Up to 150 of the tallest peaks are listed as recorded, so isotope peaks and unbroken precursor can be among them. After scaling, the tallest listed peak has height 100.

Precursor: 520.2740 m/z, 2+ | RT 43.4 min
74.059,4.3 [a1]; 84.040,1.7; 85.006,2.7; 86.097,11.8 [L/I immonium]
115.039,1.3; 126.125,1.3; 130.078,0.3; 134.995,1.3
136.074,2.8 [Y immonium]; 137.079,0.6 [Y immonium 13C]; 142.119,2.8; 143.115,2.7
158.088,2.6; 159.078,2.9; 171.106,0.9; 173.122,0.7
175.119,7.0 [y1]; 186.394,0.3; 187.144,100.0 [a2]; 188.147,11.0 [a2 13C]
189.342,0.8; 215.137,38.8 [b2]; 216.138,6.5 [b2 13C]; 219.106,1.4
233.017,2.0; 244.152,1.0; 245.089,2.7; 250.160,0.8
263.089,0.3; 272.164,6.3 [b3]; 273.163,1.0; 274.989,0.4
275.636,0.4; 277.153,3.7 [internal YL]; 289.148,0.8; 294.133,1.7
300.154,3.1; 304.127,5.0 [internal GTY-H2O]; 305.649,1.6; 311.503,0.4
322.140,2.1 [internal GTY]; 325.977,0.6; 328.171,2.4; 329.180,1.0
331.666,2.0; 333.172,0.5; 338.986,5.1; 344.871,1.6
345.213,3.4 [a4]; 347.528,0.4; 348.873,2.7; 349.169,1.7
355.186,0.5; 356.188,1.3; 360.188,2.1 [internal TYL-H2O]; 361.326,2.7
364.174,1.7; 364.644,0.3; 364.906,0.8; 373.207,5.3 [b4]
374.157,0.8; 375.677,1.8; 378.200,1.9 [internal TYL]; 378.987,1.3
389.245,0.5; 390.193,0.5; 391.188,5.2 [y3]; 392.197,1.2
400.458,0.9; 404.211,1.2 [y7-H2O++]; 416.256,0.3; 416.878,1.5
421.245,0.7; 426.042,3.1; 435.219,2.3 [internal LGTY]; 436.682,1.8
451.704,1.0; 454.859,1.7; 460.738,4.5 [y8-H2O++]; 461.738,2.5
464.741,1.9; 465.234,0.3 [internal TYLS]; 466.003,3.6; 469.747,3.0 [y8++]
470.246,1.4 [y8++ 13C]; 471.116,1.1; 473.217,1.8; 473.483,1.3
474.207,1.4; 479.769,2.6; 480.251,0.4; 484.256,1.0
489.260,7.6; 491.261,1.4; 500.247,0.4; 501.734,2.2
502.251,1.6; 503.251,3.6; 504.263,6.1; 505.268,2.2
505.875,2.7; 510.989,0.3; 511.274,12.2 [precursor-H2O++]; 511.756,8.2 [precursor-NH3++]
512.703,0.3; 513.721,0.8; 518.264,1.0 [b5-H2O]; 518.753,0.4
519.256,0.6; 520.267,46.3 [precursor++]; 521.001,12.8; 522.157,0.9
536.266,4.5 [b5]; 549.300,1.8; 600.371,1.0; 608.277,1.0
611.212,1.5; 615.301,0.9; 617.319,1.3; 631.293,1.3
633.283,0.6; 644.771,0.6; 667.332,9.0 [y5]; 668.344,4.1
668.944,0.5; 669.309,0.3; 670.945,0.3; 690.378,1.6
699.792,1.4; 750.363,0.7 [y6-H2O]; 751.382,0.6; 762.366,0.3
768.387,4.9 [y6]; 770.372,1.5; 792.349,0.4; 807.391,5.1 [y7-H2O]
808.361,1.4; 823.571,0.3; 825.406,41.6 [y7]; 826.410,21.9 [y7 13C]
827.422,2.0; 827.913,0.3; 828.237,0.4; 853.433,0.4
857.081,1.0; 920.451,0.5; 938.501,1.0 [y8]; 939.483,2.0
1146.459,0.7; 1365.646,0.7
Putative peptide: TLGTYLSER
Estimated confidence: confident
Monoisotopic mass: 1038.5346 Da; Mass error: -1.1 ppm; Explained intensity: 69%; Bonds covered: 7 of 8; From protein: Complex I NDUFA9 subunit family protein (HFX_2262, I3R6U0); Location: 292-300; Organism: Haloferax mediterranei; Precursor neutral mass: 1038.533 Da

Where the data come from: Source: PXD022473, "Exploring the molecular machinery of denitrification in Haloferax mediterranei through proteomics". The material is from Haloferax mediterranei ATCC 33500. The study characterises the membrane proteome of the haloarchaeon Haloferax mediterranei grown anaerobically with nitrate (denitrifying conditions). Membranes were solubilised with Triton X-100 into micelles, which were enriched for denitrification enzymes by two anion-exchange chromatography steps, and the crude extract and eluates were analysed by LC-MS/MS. Conditions of this sample: strain: R-4 (ATCC 33500); material: membrane fraction (detergent micelles); genotype: wild type; treatment: anaerobic with 50 mM nitrate (denitrifying); time: 6 days anaerobic incubation; medium: 20% salt water with 0.5% yeast extract; extract: Triton X-100 solubilised membrane proteins; method: reversed-phase peptide LC, positive ESI QTOF, Auto MS/MS. Peptides were produced with trypsin as the protease. Fragmentation was carried out by CID.